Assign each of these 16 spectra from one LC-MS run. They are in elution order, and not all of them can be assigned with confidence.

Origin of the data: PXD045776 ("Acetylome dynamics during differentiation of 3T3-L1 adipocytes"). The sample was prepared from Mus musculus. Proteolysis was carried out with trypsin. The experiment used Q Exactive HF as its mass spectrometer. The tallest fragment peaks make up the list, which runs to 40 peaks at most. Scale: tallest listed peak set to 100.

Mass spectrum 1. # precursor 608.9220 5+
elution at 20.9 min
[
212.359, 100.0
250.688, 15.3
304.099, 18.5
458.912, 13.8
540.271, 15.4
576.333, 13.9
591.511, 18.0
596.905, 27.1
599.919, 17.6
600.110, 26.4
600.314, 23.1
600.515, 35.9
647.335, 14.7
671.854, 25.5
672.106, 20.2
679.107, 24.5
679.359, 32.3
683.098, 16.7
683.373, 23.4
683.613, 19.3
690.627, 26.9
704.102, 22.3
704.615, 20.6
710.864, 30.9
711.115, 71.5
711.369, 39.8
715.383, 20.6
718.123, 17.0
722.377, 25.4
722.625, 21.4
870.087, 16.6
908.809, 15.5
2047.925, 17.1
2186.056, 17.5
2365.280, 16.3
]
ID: unidentified

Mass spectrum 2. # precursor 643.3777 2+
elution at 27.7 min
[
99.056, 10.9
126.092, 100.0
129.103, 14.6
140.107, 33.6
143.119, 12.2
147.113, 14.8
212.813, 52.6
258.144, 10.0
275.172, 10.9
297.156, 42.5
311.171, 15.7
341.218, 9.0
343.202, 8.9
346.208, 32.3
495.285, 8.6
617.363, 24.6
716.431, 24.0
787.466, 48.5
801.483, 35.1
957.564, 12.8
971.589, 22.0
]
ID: KLQEALSK(ac)AAGK
Estimated confidence: fairly confident
Explained peaks: 126.092 [imm(K(ac)-NH3)]; 129.103 [y1-H2O]; 143.119 [imm(K(ac))]; 147.113 [y1]; 258.144 [y3-NH3]; 275.172 [y3]; 346.208 [y4]; 716.431 [y7]; 787.466 [y8]

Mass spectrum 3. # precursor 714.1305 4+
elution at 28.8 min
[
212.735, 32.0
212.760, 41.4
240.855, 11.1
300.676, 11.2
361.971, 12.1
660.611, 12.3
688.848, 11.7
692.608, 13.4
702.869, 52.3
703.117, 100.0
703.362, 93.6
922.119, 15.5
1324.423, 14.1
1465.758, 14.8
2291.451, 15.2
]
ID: unknown

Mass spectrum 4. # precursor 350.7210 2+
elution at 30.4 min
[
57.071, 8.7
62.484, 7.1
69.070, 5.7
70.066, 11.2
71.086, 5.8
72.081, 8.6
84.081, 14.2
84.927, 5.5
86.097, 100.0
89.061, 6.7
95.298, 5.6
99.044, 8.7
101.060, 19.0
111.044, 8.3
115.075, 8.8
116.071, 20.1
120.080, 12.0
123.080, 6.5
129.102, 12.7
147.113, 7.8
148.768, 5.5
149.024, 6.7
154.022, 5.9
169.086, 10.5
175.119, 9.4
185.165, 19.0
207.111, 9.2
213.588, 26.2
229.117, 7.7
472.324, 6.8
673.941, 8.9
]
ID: no peptide assigned

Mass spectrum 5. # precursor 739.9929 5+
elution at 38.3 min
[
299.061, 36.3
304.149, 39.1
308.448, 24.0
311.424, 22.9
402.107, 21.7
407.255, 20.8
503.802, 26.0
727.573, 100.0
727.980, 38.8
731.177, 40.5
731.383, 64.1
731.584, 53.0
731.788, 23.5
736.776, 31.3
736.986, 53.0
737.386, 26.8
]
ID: no peptide assigned

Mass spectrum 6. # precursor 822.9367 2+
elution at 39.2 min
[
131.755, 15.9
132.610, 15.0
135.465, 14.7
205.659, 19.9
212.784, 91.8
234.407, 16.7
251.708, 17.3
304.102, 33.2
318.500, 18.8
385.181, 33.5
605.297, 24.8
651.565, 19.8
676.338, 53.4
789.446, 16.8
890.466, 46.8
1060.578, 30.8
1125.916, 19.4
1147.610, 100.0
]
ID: AAQNISK(ac)TIATSQNR
Estimated confidence: fairly confident
Explained peaks: 385.181 [b4]; 605.297 [y5]; 676.338 [y6]; 890.466 [y8]; 1060.578 [y9]; 1147.610 [y10]

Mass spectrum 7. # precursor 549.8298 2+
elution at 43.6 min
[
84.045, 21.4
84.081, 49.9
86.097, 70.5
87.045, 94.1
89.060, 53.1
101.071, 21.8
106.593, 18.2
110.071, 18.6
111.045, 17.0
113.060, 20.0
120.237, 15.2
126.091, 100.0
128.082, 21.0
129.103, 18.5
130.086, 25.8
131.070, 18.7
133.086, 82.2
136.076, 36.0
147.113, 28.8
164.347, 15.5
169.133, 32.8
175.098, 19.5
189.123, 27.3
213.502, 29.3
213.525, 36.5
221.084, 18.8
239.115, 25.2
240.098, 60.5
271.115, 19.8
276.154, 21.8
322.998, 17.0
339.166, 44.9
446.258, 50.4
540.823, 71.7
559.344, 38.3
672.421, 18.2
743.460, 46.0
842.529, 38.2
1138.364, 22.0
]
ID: QQVALLK(ac)EK
Estimated confidence: confident
Explained peaks: 84.045 [imm(E-H2O)]; 84.081 [imm(K-NH3)]; 86.097 [imm(L/I)]; 101.071 [a1]; 126.091 [imm(K(ac)-NH3)]; 129.103 [y1-H2O]; 130.086 [y1-NH3]; 147.113 [y1]; 239.115 [b2-H2O]; 240.098 [b2-NH3]; 276.154 [y2]; 339.166 [b3-NH3]; 446.258 [y3]; 540.823 [p-H2O 2+]; 559.344 [y4]; 672.421 [y5]; 743.460 [y6]; 842.529 [y7]

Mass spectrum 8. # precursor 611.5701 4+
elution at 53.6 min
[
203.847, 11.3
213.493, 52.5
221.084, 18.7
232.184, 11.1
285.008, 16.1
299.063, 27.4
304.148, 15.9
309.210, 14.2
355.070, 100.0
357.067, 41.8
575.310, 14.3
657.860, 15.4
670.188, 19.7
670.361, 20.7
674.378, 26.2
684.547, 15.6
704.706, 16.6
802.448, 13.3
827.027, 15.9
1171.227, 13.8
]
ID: unknown

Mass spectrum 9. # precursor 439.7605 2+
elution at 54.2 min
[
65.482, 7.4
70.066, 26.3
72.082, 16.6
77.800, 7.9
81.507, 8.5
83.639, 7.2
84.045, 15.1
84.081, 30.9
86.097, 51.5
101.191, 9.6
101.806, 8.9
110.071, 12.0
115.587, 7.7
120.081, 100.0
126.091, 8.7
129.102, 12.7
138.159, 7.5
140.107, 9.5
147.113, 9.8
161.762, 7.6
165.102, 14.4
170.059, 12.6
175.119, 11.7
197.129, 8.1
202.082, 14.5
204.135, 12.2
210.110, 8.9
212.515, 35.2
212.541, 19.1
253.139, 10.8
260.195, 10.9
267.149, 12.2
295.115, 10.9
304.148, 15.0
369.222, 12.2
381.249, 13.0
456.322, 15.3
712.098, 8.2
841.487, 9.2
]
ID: none found

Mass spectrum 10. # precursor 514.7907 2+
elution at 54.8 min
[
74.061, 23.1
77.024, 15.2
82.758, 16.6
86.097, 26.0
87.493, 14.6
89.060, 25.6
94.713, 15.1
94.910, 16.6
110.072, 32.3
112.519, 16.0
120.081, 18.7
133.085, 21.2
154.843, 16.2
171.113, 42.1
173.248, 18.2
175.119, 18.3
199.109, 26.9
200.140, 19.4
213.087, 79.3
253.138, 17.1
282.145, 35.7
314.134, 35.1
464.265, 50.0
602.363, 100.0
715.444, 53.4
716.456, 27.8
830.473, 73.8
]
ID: TPDLSVQLR
Estimated confidence: fairly confident
Explained peaks: 74.061 [a1]; 86.097 [imm(L/I)]; 171.113 [a2]; 175.119 [y1]; 199.109 [b2]; 213.087 [internal-PD]; 314.134 [b3]; 464.265 [y8 2+]; 602.363 [y5]; 715.444 [y6]; 830.473 [y7]

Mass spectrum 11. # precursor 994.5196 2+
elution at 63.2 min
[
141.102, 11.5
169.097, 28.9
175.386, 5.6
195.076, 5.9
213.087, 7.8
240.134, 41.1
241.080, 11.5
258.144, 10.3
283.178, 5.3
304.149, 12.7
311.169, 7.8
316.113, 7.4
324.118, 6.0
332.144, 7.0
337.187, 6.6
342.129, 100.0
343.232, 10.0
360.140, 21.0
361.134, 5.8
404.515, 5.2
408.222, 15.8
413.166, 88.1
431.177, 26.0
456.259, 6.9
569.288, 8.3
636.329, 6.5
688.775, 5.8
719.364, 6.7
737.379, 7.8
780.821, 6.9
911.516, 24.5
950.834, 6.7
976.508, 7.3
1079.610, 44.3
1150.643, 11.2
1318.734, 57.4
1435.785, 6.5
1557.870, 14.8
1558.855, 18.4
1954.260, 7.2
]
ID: (ac)-SETAPAAPAAPAPAEK(ac)TPVK
Estimated confidence: leaning
Close rivals: (ac)-SETAPAAPAAPAPAEKTPVK(ac) (doubtful)
The site of the modification is ambiguous.
Explained peaks, taking the likeliest candidate: 141.102 [internal-AP-CO]; 169.097 [internal-AP]; 240.134 [internal-APA]; 241.080 [b2-H2O]; 311.169 [internal-APAA]; 332.144 [a3]; 337.187 [internal-PAAP]; 342.129 [b3-H2O]; 343.232 [y3]; 360.140 [b3]; 408.222 [internal-PAAPA]; 413.166 [b4-H2O]; 431.177 [b4]; 569.288 [internal-PAEK(ac)T]; 636.329 [internal-PAPAEK(ac)]; 911.516 [y8]; 1079.610 [y10]; 1150.643 [y11]; 1318.734 [y13]; 1557.870 [y16]

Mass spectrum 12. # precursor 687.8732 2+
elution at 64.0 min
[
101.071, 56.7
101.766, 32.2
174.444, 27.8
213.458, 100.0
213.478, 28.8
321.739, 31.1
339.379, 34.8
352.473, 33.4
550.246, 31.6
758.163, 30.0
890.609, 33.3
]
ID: LDRKVGRSC(cam)QR
Estimated confidence: tentative
Explained peaks: 101.071 [imm(Q)]; 550.246 [y4]

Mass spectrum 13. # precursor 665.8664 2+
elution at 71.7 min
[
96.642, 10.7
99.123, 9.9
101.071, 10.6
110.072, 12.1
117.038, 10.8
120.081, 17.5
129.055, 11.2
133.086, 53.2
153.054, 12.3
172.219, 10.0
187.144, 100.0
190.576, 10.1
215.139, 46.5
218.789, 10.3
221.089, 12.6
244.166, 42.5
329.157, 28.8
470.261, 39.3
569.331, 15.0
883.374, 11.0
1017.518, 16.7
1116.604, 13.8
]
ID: TLTFEDIPGIPK
Estimated confidence: tentative
Explained peaks: 120.081 [imm(F)]; 187.144 [a2]; 215.139 [b2]; 244.166 [y2]; 1116.604 [y10]

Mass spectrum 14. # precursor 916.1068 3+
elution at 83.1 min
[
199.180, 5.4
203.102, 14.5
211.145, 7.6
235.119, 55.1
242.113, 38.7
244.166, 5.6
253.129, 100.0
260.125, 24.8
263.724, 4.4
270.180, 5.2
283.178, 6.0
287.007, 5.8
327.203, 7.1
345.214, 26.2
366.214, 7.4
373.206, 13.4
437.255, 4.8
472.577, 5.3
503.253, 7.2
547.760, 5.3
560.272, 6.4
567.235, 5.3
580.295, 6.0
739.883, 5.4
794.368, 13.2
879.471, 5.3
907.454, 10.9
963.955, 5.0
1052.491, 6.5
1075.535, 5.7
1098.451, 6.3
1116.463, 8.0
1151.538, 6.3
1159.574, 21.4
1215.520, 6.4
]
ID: unidentified

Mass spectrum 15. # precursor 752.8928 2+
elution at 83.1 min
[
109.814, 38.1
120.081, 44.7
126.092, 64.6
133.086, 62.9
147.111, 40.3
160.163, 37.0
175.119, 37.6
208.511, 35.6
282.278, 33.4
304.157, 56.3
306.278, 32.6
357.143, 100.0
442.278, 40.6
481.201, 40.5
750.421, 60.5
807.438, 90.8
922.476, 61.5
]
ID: (ac)-AENLLDGPPNPK(ac)R
Estimated confidence: fairly confident
Explained peaks: 126.092 [imm(K(ac)-NH3)]; 175.119 [y1]; 357.143 [b3]; 442.278 [y3]; 750.421 [y6]; 807.438 [y7]; 922.476 [y8]

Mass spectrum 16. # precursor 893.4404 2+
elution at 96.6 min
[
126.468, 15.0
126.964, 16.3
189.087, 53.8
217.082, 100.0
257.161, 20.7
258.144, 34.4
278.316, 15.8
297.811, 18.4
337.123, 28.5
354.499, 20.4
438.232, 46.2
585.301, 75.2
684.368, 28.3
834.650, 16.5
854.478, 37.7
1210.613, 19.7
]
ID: SEIDMNEIK(ac)VFYQK
Estimated confidence: fairly confident
Explained peaks: 189.087 [a2]; 217.082 [b2]; 257.161 [y2-H2O]; 258.144 [y2-NH3]; 438.232 [y3]; 585.301 [y4]; 684.368 [y5]; 854.478 [y6]